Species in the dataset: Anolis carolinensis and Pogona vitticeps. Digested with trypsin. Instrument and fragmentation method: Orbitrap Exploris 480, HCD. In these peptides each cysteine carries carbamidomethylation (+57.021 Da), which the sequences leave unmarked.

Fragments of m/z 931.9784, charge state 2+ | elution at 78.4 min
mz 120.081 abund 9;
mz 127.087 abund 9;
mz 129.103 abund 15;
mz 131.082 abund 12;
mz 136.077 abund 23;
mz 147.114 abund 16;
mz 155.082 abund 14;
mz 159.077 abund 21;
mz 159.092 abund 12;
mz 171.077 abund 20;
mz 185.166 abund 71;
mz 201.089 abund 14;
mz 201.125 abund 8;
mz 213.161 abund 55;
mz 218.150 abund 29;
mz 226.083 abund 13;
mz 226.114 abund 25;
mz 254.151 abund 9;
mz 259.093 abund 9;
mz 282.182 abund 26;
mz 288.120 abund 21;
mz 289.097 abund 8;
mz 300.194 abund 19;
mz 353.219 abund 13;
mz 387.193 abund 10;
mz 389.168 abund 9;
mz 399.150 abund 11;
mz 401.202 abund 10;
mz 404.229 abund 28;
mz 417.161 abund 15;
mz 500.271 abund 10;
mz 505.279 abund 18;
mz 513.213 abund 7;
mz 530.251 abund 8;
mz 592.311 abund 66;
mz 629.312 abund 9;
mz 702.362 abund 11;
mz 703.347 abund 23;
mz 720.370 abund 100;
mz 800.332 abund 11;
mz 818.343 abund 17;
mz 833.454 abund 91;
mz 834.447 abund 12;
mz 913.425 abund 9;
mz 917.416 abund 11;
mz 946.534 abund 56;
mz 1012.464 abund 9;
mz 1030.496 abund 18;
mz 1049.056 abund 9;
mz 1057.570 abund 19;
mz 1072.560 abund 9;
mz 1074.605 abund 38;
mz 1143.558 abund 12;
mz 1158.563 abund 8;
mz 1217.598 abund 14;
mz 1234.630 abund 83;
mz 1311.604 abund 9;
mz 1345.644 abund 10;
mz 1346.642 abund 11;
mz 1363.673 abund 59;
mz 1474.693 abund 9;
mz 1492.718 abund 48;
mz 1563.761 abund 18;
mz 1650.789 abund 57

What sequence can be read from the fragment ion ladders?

Precursor m/z 931.9784 at 2+ works out to 1861.942 Da neutral mass.

Stepping through the y ions from the C-terminus, beginning from water plus a proton (19.018):
y1 147.114: +128.096 = K
y2 218.150: +71.036 = A
y3 404.229: +186.079 = W
y4 505.279: +101.050 = T
y5 592.311: +87.032 = S
y6 720.370: +128.059 = Q
y7 833.454: +113.084 = L/I
y8 946.534: +113.080 = L/I
y9 1074.605: +128.071 = Q
y10 1234.630: +160.025 = C(+57.02)
y11 1363.673: +129.043 = E
y12 1492.718: +129.045 = E
y13 1563.761: +71.043 = A
y14 1650.789: +87.028 = S
Taking the last y ion from MH+ leaves 212.16 = possibly L/I + V (order not shown)

Reading the b ions from the N-terminus, with a proton (1.007) as the start:
b2 213.161: +212.154 = possibly L/I + V (order not shown)
b3 300.194: +87.033 = S
b5 500.271: +200.077 = possibly A + E (order not shown)
b6 629.312: +129.041 = E
b8 917.416: +288.104 = possibly C(+57.02) + Q (order not shown)
b9 1030.496: +113.080 = L/I

Putting the steps together: (212.154 Da)SAEECQLLQSTWAK. This is not a full sequence. L = Leu or Ile.

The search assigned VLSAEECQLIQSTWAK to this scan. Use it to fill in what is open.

The gap of 212.154 is VL, calculated 212.152.
The whole peptide comes to 1861.924 Da, against 1861.942 measured.

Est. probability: 99%
Ions assigned: 147.114 = y1 +K | 218.150 = y2 +A | 404.229 = y3 +W | 505.279 = y4 +T | 592.311 = y5 +S | 720.370 = y6 +Q | 833.454 = y7 +I | 946.534 = y8 +L | 1074.605 = y9 +Q | 1234.630 = y10 +C | 1363.673 = y11 +E | 1492.718 = y12 +E | 1563.761 = y13 +A | 1650.789 = y14 +S | 213.161 = b2 +VL | 300.194 = b3 +S | 500.271 = b5 +AE | 629.312 = b6 +E | 917.416 = b8 +CQ | 1030.496 = b9 +L | 1143.558 = b10 +I | 129.103 = y1-H2O | 201.125 = y2-NH3 | 702.362 = y6-H2O | 703.347 = y6-NH3 | 1057.570 = y9-NH3 | 1217.598 = y10-NH3 | 1345.644 = y11-H2O | 1346.642 = y11-NH3 | 1474.693 = y12-H2O | 282.182 = b3-H2O | 353.219 = b4-H2O | 1012.464 = b9-H2O | 185.166 = a2 | 131.082 = internal SA-CO | 159.077 = internal SA | 201.089 = internal AE | 259.093 = internal EE | 288.120 = internal SAE | 289.097 = internal CQ | 401.202 = internal LSAE | 417.161 = internal SAEE | 159.092 = imm W